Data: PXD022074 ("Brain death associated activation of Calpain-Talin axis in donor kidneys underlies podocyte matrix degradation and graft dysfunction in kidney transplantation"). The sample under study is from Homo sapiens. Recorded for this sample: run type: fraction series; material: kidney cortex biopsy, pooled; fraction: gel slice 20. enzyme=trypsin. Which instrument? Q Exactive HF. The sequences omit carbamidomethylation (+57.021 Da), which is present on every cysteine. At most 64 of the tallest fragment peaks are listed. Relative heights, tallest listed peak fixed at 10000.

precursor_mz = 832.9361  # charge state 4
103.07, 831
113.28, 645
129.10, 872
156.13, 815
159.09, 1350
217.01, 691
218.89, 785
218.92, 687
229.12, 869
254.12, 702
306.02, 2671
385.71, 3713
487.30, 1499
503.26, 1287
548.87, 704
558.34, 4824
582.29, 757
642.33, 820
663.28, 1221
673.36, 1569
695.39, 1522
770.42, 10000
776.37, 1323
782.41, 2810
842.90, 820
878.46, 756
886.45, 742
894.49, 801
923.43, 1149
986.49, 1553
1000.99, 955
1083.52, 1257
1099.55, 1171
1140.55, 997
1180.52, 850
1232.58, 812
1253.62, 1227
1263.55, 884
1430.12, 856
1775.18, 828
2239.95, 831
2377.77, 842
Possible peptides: no reliable match